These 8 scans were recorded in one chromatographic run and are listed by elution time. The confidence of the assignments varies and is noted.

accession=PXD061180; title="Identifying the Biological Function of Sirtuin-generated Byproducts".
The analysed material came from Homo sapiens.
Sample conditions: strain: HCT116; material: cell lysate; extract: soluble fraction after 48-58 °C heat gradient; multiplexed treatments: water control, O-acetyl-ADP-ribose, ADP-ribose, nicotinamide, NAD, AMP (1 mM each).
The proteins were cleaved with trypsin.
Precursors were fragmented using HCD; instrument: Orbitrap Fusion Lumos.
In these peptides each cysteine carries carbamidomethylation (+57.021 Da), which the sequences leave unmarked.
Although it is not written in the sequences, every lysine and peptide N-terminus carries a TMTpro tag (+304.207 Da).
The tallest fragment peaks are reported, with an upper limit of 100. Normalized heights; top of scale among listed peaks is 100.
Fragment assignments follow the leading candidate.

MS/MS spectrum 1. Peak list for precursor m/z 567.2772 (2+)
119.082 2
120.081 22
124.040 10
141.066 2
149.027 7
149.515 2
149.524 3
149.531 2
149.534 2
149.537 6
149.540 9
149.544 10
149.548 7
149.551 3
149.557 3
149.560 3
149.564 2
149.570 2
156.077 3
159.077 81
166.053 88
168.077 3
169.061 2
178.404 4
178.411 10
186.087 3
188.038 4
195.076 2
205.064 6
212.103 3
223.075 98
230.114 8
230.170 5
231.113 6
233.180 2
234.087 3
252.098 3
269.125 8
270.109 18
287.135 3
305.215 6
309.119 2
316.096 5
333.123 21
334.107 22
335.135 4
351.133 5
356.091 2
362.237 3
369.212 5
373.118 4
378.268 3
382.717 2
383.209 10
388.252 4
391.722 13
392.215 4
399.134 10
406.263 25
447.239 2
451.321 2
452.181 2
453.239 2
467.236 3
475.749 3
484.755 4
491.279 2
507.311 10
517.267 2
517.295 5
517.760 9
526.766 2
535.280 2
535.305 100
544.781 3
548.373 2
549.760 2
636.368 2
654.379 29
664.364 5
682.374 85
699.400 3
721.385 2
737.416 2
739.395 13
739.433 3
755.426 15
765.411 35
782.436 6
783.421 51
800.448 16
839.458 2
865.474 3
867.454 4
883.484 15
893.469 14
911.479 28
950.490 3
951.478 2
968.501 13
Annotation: y1 = 166.053, y2 = 223.075, y3 = 351.133, y4 = 452.181, b1 = 406.263, b2 = 535.305, b3 = 682.374, b4 = 783.421, b5 = 911.479, b6 = 968.501, y2-64 = 159.077, y2-18 = 205.064, y3-64 = 287.135, y3-18 = 333.123, y3-17 = 334.107, b2-18 = 517.295, b3-18 = 664.364, b4-18 = 765.411, b5-18 = 893.469, b6-18 = 950.490, b6-17 = 951.478, a1 = 378.268, a2 = 507.311, a3 = 654.379, a4 = 755.426, a5 = 883.484, parent-64(2+) = 535.280, internal QG = 186.087, internal TQ-18 = 212.103, internal TQ = 230.114, imm. F = 120.081, cleaved tag = 305.215
Proposed sequence: TEFTQGM(+15.99), probability 99%
Chemical formula: C42[13C]7H77N9[15N]2O17S
Intensity explained: 73%
Protein match: Activator of 90 kDa heat shock protein ATPase homolog 1 (AHSA1, O95433)

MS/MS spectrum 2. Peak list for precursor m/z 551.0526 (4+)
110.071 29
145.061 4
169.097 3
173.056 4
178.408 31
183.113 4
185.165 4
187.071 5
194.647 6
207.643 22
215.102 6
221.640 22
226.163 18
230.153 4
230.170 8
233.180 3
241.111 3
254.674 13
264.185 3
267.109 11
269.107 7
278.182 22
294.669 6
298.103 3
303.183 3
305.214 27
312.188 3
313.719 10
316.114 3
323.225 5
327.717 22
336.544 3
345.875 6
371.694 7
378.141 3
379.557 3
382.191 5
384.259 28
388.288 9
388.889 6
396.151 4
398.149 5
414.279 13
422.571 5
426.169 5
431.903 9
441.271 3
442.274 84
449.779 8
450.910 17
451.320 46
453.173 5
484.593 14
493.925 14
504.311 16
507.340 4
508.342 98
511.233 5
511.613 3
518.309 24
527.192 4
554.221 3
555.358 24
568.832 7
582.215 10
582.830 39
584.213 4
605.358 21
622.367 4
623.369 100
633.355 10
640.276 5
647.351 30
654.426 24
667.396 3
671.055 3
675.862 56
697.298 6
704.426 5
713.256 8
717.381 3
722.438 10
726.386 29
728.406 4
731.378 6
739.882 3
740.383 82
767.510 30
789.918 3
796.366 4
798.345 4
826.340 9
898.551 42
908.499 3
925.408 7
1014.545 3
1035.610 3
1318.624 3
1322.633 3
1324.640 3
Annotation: y1 = 451.320, y1(2+) = 226.163, y2 = 508.342, y2(2+) = 254.674, y3 = 623.369, y3(2+) = 312.188, y4 = 722.438, y6 = 908.499, b1 = 442.274, b1(2+) = 221.640, b2 = 555.358, b2(2+) = 278.182, b3 = 654.426, b3(2+) = 327.717, b4 = 767.510, b4(2+) = 384.259, b5 = 898.551, b5(2+) = 449.779, b6 = 1035.610, b6(2+) = 518.309, b6(3+) = 345.875, b7(2+) = 582.830, b7(3+) = 388.889, b8(2+) = 647.351, b8(3+) = 431.903, b9(2+) = 675.862, b9(3+) = 450.910, b10(2+) = 740.383, b10(3+) = 493.925, b11(2+) = 789.918, y3-18 = 605.358, y3-18(2+) = 303.183, y4-18 = 704.426, b10-18(2+) = 731.378, a1 = 414.279, internal DG-28 = 145.061, internal DG = 173.056, internal EG = 187.071, internal VD = 215.102, internal MH-28 = 241.111, internal HE = 267.109, internal MH = 269.107, internal EEG-18 = 298.103, internal EEG = 316.114, internal HEE-18 = 378.141, internal IMH = 382.191, internal HEE = 396.151, internal MHE = 398.149, internal HEEG = 453.173, internal IMHE = 511.233, internal MHEE = 527.192, imm. H = 110.071, cleaved tag = 305.214
Proposed sequence: HLVIMHEEGEVDGK, probability 99%
Chemical formula: C84[13C]14H159N21[15N]4O29S
Intensity explained: 77%
Protein match: Vinculin (VCL, P18206)

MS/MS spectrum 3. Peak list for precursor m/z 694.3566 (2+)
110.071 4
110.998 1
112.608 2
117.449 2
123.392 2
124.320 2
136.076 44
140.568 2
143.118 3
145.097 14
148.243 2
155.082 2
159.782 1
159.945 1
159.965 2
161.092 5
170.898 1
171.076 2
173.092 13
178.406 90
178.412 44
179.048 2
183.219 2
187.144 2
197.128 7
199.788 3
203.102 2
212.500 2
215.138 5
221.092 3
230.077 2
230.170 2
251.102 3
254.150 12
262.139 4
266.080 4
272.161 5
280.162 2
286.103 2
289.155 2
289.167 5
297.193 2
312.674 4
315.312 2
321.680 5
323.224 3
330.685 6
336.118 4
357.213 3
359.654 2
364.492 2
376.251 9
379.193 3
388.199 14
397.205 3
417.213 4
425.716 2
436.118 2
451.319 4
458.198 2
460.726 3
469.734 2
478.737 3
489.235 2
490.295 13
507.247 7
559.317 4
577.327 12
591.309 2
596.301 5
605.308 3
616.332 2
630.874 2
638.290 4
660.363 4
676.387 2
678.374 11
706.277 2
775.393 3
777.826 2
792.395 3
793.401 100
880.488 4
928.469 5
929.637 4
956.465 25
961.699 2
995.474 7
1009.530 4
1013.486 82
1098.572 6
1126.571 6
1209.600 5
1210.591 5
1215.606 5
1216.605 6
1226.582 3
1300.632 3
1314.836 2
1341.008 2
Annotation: y2 = 161.092, y3 = 262.139, b1 = 376.251, b2 = 490.295, b3 = 577.327, b4 = 678.374, b5 = 793.401, b6 = 956.465, b7 = 1013.486, b8 = 1126.571, y4-18 = 357.213, b3-18 = 559.317, b4-18 = 660.363, b5-18 = 775.393, b7-18 = 995.474, b9-18 = 1209.600, b9-17 = 1210.591, a6 = 928.469, a8 = 1098.572, internal TA-28 = 145.097, internal TA-18 = 155.082, internal TA = 173.092, internal LT-28 = 187.144, internal LT-18 = 197.128, internal LT = 215.138, internal YG = 221.092, internal GLT-18 = 254.150, internal GLT = 272.161, internal DYG = 336.118, imm. Y = 136.076
Proposed sequence: ANSTDYGLTAA, probability 99%
Chemical formula: C53[13C]7H95N13[15N]2O22
Intensity explained: 56%
Protein match: Retinaldehyde dehydrogenase 3 (ALDH1A3, P47895)

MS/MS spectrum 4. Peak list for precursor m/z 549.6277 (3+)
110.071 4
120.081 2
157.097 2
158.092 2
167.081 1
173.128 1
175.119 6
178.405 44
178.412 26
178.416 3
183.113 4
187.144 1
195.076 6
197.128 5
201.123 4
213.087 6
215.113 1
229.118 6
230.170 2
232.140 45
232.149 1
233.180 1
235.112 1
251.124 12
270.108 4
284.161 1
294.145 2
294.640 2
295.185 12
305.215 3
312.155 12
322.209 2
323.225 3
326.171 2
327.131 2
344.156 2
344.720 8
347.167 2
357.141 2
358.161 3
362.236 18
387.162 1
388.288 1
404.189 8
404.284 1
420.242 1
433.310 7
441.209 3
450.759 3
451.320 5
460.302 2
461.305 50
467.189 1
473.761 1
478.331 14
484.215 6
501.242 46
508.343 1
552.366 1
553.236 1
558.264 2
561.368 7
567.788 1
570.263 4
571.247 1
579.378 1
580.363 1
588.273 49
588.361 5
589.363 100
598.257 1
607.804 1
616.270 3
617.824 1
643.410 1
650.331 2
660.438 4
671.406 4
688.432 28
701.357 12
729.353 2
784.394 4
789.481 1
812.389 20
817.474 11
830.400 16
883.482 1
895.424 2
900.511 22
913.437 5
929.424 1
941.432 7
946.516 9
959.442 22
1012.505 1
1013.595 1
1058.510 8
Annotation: y1 = 175.119, y2 = 232.140, y3 = 347.167, y4 = 404.189, y5 = 501.242, y5(2+) = 251.124, y6 = 588.273, y6(2+) = 294.640, y7 = 701.357, y8 = 830.400, y9 = 959.442, y10 = 1058.510, b1 = 362.236, b2 = 461.305, b3 = 589.363, b4 = 688.432, b5 = 817.474, b6 = 946.516, y1-17 = 158.092, y2-17 = 215.113, y4-17 = 387.162, y5-17 = 484.215, y6-18 = 570.263, y6-17 = 571.247, y8-18 = 812.389, y9-18 = 941.432, b4-17 = 671.406, a2 = 433.310, a3 = 561.368, a4 = 660.438, a5 = 789.481, internal IS-28 = 173.128, internal IS-18 = 183.113, internal IS = 201.123, internal VE = 229.118, internal PGD = 270.108, internal PGDG = 327.131, internal SPGD = 357.141, internal VET(+27.99) = 358.161, cleaved tag = 305.215
Proposed sequence: GVQVET(+27.99)ISPGDGR, probability 90%
Chemical formula: C63[13C]7H116N18[15N]2O25
Intensity explained: 69%
Protein match: Peptidyl-prolyl cis-trans isomerase FKBP1A (FKBP1A, P62942)

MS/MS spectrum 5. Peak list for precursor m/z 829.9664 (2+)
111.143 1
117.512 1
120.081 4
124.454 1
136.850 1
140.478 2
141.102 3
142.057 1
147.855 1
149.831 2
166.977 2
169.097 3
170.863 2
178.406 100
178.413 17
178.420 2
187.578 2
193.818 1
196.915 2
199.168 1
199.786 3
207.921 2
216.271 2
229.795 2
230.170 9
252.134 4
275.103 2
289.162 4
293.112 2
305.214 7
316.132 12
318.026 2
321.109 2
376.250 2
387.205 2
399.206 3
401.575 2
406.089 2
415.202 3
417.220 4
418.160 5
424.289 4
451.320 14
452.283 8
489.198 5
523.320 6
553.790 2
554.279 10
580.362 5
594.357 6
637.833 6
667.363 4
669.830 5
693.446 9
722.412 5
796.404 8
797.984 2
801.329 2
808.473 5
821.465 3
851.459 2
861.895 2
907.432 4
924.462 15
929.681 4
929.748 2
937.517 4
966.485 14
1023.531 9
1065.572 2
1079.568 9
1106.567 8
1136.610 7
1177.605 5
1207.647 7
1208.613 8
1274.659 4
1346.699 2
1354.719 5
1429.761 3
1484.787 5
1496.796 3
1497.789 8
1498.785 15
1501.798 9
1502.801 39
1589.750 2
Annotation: y1 = 451.320, y2 = 580.362, y3 = 693.446, y4 = 808.473, y5 = 937.517, y6 = 1065.572, y7 = 1136.610, y8 = 1207.647, b1 = 452.283, b2 = 523.320, b3 = 594.357, b4 = 722.412, b5 = 851.459, b6 = 966.485, b7 = 1079.568, b8 = 1208.613, a1 = 424.289, imm. F = 120.081, cleaved tag = 305.214
Proposed sequence: FAAQEDLEK, probability 99%
Chemical formula: C62[13C]14H121N13[15N]4O23
Intensity explained: 24%
Protein match: Radixin (RDX, P35241)

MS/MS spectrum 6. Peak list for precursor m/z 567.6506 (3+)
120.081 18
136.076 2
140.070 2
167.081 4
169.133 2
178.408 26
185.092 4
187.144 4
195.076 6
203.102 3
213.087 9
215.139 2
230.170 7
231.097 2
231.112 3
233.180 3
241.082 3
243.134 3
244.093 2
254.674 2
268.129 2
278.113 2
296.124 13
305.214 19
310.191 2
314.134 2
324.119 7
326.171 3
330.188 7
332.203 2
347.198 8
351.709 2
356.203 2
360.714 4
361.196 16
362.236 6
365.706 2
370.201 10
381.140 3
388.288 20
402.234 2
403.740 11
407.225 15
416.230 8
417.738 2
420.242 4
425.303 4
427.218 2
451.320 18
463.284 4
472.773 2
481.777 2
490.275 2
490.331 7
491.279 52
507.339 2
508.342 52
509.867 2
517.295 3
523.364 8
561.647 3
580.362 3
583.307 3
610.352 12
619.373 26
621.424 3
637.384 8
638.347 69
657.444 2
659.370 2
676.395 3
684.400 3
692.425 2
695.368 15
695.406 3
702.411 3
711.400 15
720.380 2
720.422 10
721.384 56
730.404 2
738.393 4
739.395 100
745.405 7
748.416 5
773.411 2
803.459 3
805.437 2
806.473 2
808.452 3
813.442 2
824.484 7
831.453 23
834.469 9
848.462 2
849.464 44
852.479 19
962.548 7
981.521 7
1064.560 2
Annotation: y1 = 451.320, y2 = 508.342, y2(2+) = 254.674, y3 = 637.384, y4 = 720.422, y4(2+) = 360.714, y5 = 849.464, y6 = 962.548, y6(2+) = 481.777, b1 = 362.236, b2 = 491.279, b3 = 638.347, b4 = 739.395, b5 = 852.479, b6 = 981.521, b7 = 1064.560, y2-18 = 490.331, y3-18 = 619.373, y3-18(2+) = 310.191, y4-18 = 702.411, y4-18(2+) = 351.709, y5-18 = 831.453, y5-18(2+) = 416.230, y6-18(2+) = 472.773, b4-18 = 721.384, b5-18 = 834.469, a2 = 463.284, a3 = 610.352, a4 = 711.400, a5 = 824.484, parent-18(3+) = 561.647, internal ET(-18.01)-28 = 185.092, internal TI-28 = 187.144, internal ET(-18.01)-18 = 195.076, internal ET(-18.01) = 213.087, internal TI = 215.139, internal IE = 243.134, internal IET(-18.01) = 326.171, internal TIET(-18.01) = 427.218, imm. F = 120.081, cleaved tag = 305.214
Proposed sequence: GEFTIET(-18.01)EGK, probability 80%; else GEFTIETE(-18.01)GK, probability 10%
Protein match: Glycine--tRNA ligase (GARS1, P41250)

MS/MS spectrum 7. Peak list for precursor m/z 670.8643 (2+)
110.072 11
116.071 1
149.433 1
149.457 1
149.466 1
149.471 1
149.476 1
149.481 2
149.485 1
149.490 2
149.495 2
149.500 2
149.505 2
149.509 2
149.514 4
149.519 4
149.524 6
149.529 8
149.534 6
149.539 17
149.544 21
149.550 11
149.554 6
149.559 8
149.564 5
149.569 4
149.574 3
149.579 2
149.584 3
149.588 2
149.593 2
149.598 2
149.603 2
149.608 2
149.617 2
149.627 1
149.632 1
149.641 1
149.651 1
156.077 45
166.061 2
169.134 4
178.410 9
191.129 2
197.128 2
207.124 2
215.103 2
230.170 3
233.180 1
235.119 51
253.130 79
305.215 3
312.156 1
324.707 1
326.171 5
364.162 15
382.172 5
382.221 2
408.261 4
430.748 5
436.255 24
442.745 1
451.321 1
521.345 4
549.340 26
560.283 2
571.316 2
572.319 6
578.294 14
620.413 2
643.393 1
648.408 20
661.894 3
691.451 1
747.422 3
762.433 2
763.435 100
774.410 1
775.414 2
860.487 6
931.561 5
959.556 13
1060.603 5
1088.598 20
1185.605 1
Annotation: y1 = 156.077, y2 = 253.130, y3 = 382.172, y5 = 578.294, b1 = 436.255, b2 = 549.340, b3 = 648.408, b4 = 763.435, b5 = 860.487, b6 = 959.556, b7 = 1088.598, y2-18 = 235.119, y3-18 = 364.162, y5-18 = 560.283, a1 = 408.261, a2 = 521.345, a3 = 620.413, a6 = 931.561, a7 = 1060.603, internal PV-28 = 169.134, internal PV = 197.128, internal VD = 215.103, internal VDP = 312.156, internal PVE = 326.171, imm. H = 110.072, cleaved tag = 305.215
Proposed sequence: MIVDPVEPH, probability 99%
Chemical formula: C54[13C]7H98N12[15N]2O17S
Intensity explained: 70%
Protein match: Transcription intermediary factor 1-beta (TRIM28, Q13263)

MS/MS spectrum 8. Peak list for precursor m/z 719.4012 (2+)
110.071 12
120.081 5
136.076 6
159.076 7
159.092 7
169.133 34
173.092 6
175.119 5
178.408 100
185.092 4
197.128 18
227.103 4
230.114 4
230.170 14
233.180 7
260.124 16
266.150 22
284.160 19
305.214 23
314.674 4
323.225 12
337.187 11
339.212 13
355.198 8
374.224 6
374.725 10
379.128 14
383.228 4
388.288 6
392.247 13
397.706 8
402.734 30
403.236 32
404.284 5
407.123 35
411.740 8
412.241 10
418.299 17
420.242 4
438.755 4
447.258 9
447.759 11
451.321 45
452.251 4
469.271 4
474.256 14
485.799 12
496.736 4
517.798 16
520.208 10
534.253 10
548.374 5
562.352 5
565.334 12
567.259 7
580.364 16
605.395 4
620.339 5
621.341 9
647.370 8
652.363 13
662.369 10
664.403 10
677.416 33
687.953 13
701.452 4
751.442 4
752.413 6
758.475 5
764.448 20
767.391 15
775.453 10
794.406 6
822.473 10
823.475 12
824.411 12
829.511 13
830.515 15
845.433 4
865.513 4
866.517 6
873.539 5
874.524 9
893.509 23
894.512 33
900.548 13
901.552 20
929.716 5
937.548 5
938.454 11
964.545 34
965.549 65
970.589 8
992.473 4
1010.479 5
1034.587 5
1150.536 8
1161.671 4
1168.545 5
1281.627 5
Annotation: y5 = 474.256, b1 = 418.299, b2 = 565.334, b3 = 664.403, b5 = 822.473, b6 = 893.509, b7 = 964.545, y2-18 = 173.092, y3-18 = 260.124, b4-64 = 701.452, b5-64 = 758.475, b6-64 = 829.511, b7-64 = 900.548, a6 = 865.513, cleaved tag = 305.214
Proposed sequence: LM(+15.99)VTGAAPVSAT, probability 80%